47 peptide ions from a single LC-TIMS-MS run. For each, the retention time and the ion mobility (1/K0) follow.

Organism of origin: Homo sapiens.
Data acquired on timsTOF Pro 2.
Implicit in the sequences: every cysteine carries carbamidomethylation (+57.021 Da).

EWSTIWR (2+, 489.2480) RT 64.0 min; 1/K0 = 0.847
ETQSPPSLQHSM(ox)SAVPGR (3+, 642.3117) RT 38.9 min; 1/K0 = 0.887
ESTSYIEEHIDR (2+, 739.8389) RT 44.9 min; 1/K0 = 1.052
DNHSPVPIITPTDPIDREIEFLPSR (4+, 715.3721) RT 89.2 min; 1/K0 = 0.952
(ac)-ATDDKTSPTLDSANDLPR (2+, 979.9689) RT 57.9 min; 1/K0 = 1.155
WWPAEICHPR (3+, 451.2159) RT 59.9 min; 1/K0 = 0.785
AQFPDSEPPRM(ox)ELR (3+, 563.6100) RT 45.8 min; 1/K0 = 0.889
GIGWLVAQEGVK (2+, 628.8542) RT 71.4 min; 1/K0 = 0.985
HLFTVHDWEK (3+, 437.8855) RT 49.7 min; 1/K0 = 0.795
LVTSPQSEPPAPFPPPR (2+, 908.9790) RT 62.6 min; 1/K0 = 1.129
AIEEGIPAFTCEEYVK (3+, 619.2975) RT 74.8 min; 1/K0 = 0.939
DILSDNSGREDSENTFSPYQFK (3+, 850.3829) RT 72.1 min; 1/K0 = 0.945
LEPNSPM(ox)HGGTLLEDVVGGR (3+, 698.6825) RT 66.6 min; 1/K0 = 0.918
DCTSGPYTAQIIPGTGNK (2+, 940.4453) RT 62.4 min; 1/K0 = 1.146
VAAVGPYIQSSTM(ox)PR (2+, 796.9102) RT 53.8 min; 1/K0 = 1.076
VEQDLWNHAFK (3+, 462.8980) RT 57.7 min; 1/K0 = 0.778
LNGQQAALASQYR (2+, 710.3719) RT 43.1 min; 1/K0 = 1.004
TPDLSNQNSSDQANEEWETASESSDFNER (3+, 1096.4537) RT 64.5 min; 1/K0 = 1.057
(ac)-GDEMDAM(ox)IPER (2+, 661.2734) RT 58.9 min; 1/K0 = 0.965
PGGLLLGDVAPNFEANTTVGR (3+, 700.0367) RT 85.7 min; 1/K0 = 0.979
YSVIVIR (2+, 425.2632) RT 57.3 min; 1/K0 = 0.799
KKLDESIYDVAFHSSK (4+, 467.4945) RT 54.4 min; 1/K0 = 0.811
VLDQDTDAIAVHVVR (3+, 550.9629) RT 60.0 min; 1/K0 = 0.896
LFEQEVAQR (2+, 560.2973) RT 45.7 min; 1/K0 = 0.929
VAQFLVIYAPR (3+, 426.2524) RT 78.4 min; 1/K0 = 0.815
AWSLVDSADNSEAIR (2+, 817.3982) RT 67.5 min; 1/K0 = 1.080
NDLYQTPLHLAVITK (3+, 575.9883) RT 74.0 min; 1/K0 = 0.824
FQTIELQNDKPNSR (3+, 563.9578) RT 46.2 min; 1/K0 = 0.871
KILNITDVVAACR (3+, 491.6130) RT 65.5 min; 1/K0 = 0.821
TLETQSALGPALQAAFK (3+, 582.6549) RT 80.2 min; 1/K0 = 0.922
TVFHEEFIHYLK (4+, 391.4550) RT 62.4 min; 1/K0 = 0.778
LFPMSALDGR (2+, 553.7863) RT 71.9 min; 1/K0 = 0.886
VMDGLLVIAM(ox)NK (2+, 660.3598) RT 75.4 min; 1/K0 = 1.014
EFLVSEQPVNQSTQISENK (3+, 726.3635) RT 62.0 min; 1/K0 = 0.925
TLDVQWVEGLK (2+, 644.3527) RT 78.1 min; 1/K0 = 0.952
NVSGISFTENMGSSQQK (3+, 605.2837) RT 58.3 min; 1/K0 = 0.893
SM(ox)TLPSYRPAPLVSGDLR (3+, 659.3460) RT 64.8 min; 1/K0 = 0.878
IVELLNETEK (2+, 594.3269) RT 57.8 min; 1/K0 = 0.948
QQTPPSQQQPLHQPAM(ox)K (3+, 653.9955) RT 29.4 min; 1/K0 = 0.922
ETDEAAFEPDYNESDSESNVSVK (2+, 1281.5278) RT 60.0 min; 1/K0 = 1.306
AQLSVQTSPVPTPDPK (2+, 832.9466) RT 58.2 min; 1/K0 = 1.088
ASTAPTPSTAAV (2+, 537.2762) RT 56.0 min; 1/K0 = 0.919
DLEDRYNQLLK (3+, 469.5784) RT 59.9 min; 1/K0 = 0.764
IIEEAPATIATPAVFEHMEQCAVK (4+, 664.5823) RT 83.1 min; 1/K0 = 0.945
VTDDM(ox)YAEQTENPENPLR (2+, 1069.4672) RT 55.4 min; 1/K0 = 1.191
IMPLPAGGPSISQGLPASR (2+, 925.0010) RT 74.5 min; 1/K0 = 1.133
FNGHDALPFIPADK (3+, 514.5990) RT 67.4 min; 1/K0 = 0.797